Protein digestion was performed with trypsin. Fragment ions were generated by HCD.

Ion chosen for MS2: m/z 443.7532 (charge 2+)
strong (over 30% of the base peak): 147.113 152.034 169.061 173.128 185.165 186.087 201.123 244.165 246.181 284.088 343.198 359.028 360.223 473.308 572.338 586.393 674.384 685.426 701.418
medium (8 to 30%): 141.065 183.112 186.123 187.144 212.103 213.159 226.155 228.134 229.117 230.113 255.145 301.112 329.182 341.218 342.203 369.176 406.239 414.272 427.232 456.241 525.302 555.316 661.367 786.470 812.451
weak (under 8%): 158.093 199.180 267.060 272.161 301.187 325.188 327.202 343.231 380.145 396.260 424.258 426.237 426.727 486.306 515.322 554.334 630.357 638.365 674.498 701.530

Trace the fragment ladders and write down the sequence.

Precursor (2+) at m/z 443.7532: neutral mass 885.492 Da.

y series | from C-terminus | start H2O + H+ (19.018):
y1 147.113: +128.095 = K
y2 246.181: +99.068 = V
y3 360.223: +114.042 = N
y4 473.308: +113.085 = L/I
y5 586.393: +113.085 = L/I
y6 701.418: +115.025 = D
Intact peptide (MH+) less the final y ion: 185.08 = tentatively A + N, or G + Q, order unknown

The b ladder begins at 1.007 (a proton) and is read from the N-terminus:
b2 186.087: +185.080 = tentatively A + N, or G + Q, order unknown
b3 301.112: +115.025 = D

Combined: <185.080>DLLNVK. These steps give only the mass of each gap. L is written for L/I.

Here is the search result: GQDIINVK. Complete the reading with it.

185.080: GQ, 185.080 by calculation
Peptide mass: 885.492 Da (calculated).

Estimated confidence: 99%
Matched peaks: 147.113 [y1], 158.093 [a2], 169.061 [b2-NH3], 186.087 [b2], 246.181 [y2], 284.088 [b3-NH3], 301.112 [b3], 327.202 [int. INV], 341.218 [int. IIN], 342.203 [int. DII], 343.198 [y3-NH3], 360.223 [y3], 406.239 [y7-H2O++], 456.241 [int. DIIN], 473.308 [y4], 586.393 [y5], 701.418 [y6], 812.451 [y7-NH3]
Probable co-eluting peptide: VTIGTAVPK, 2+, precursor 443.27. Ions: 201.123 [b2], 244.165 [y2], 343.231 [y3], 414.272 [y4], 515.322 [y5], 572.338 [y6], 685.426 [y7], 786.470 [y8]